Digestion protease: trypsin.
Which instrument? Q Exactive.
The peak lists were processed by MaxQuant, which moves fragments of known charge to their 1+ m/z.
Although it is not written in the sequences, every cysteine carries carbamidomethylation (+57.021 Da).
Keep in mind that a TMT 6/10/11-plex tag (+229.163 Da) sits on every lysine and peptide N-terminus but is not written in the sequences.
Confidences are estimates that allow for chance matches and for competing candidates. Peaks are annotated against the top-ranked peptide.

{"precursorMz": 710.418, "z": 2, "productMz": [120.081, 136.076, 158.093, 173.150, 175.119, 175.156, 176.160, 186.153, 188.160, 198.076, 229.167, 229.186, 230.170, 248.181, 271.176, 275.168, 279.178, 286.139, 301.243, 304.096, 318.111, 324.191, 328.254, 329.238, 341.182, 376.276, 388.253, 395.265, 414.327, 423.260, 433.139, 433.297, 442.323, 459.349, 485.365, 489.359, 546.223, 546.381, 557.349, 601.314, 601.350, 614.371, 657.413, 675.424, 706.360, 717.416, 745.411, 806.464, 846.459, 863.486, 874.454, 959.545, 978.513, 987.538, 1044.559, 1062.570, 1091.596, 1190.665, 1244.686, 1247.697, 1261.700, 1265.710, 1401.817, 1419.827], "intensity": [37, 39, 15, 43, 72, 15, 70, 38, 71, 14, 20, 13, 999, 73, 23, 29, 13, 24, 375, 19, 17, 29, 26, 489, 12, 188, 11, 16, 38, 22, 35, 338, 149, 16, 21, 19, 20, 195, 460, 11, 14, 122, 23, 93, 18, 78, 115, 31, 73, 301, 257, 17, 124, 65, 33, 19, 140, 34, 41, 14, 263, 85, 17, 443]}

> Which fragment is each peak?
376.276 (y1 +K), 433.297 (y2 +G), 546.381 (y3 +I), 675.424 (y4 +E), 806.464 (y5 +M), 863.486 (y6 +G), 978.513 (y7 +D), 1091.596 (y8 +I), 329.238 (b1 +V), 442.323 (b2 +I), 557.349 (b3 +D), 614.371 (b4 +G), 745.411 (b5 +M), 874.454 (b6 +E), 987.538 (b7 +I), 1044.559 (b8 +G), 657.413 (y4-H2O), 846.459 (y6-NH3), 301.243 (a1), 414.327 (a2), 717.416 (a5), 959.545 (a7), 1419.827 (parent), 286.139 (int IDG), 304.096 (int DGM), 318.111 (int GME), 433.139 (int DGME), 230.170 (tag ion)

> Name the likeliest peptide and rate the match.
VIDGMEIGK, confident

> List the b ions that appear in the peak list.
b1, b2, b3, b4, b5, b6, b7 and b8.